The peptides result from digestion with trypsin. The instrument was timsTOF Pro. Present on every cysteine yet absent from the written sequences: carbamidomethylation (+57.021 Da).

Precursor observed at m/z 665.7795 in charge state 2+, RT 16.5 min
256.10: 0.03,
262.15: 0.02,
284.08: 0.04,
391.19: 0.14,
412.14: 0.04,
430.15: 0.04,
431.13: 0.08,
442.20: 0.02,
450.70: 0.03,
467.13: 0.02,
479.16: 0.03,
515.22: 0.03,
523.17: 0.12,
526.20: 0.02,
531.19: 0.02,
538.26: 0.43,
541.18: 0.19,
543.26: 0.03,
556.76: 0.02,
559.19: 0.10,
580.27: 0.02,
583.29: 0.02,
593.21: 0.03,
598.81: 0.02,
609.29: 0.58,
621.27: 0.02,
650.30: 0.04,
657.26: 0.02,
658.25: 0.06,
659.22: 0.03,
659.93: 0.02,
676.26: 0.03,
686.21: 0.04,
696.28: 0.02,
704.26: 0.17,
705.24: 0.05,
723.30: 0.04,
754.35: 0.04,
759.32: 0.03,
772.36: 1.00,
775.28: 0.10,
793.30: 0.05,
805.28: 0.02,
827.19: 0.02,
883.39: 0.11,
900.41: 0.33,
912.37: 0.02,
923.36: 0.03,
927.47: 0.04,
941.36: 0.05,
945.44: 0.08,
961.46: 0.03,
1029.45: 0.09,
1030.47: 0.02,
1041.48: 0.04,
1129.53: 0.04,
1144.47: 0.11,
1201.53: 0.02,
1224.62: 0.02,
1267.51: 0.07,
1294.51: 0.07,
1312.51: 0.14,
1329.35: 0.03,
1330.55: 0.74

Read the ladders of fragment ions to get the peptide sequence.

From precursor m/z 665.7795 and charge 2+, the neutral mass comes to 1329.544 Da.

y ladder from the C-terminus, baseline water + proton = 19.018:
y2 262.15: +243.13 = a gap that may be D + K, or R + S (this step gives no order)
y3 391.19: +129.04 = E
y4 538.26: +147.07 = F
y5 609.29: +71.03 = A
y6 772.36: +163.07 = Y
y7 900.41: +128.05 = Q
y8 1029.45: +129.04 = E
y9 1144.47: +115.02 = D
Beyond the last y ion, up to the whole peptide (MH+): 186.08 = a gap that may be W, or A + D, or E + G, or S + V (this step gives no order)

With a proton (1.007) as the starting point, the b ladder from the N-terminus reads:
b? 431.13: +430.12 = a gap, not read here
b? 559.19: +128.06 = Q
b? 793.30: +234.11 = a gap that may be A + Y, or F + S, or H + P (this step gives no order)

Putting the steps together: <186.08>DEQYAFE<243.13>. This is not a full sequence.

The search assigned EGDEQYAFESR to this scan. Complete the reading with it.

EG weighs 186.064, for the gap of 186.08.
SR weighs 243.133, for the gap of 243.13.
Whole peptide: calculated 1329.547 Da, measured 1329.544.

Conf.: 99%
Peak annotations:
262.15 → y2
284.08 → b3-18
391.19 → y3
430.15 → int(GDEQ)
431.13 → b4
442.20 → y7-17^2
450.70 → y7^2
515.22 → y8^2
538.26 → y4
541.18 → b5-18
559.19 → b5
609.29 → y5
657.26 → precursor-17^2
704.26 → b6-18
705.24 → b6-17
754.35 → y6-18
772.36 → y6
775.28 → b7-18
793.30 → b7
883.39 → y7-17
900.41 → y7
1029.45 → y8
1144.47 → y9